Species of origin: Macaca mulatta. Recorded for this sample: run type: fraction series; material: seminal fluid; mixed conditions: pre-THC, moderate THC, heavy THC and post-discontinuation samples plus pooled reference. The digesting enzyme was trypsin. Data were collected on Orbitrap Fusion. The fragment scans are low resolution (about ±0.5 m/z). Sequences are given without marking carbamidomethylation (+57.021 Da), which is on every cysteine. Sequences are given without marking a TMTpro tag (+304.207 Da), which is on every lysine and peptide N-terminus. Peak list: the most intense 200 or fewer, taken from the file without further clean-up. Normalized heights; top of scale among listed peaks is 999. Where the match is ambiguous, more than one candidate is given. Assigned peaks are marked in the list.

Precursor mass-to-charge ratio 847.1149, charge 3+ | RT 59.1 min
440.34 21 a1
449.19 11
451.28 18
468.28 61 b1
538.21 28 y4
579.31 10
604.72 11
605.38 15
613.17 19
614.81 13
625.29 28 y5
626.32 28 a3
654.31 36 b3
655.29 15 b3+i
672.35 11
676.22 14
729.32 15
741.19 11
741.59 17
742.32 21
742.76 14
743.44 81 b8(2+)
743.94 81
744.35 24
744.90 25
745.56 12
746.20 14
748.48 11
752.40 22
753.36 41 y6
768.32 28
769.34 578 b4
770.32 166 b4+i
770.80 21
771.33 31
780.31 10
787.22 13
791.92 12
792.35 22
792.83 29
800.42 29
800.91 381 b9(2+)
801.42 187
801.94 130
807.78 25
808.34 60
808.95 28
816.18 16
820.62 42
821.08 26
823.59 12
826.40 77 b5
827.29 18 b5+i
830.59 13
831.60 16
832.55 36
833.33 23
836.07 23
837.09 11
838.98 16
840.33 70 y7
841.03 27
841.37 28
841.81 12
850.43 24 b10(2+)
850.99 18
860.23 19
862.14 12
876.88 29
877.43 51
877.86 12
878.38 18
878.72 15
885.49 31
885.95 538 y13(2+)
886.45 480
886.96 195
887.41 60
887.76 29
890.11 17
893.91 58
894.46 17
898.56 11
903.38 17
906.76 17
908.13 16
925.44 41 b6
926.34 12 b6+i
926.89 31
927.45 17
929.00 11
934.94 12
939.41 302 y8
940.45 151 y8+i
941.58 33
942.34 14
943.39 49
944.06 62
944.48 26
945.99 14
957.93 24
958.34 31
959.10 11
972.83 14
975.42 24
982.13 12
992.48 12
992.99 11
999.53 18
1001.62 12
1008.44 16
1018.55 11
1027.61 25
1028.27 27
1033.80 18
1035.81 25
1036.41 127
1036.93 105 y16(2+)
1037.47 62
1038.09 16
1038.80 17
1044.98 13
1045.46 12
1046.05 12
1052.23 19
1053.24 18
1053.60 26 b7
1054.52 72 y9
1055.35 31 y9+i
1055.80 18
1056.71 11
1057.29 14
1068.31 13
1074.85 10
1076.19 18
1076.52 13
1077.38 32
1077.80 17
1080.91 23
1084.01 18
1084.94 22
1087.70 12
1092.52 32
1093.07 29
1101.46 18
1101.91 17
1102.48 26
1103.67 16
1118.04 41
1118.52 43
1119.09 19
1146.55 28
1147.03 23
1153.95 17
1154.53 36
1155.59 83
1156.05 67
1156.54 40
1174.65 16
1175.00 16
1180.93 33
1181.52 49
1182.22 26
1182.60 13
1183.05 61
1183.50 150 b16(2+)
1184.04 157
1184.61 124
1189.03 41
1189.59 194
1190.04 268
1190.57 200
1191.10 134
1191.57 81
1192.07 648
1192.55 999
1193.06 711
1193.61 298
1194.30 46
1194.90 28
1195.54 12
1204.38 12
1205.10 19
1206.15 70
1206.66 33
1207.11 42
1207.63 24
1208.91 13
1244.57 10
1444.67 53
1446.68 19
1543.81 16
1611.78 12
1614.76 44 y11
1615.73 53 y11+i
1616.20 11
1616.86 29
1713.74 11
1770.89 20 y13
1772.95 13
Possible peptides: {"YGEN(deam)GVQKDVSQSSIYR": "firm, 99%"}
Monoisotopic mass: 2538.3211 Da; Bonds covered: 13 of 16; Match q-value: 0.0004; Neutral mass: 2538.323 Da; Residues the ladder does not order: G2-E3, S14-Y16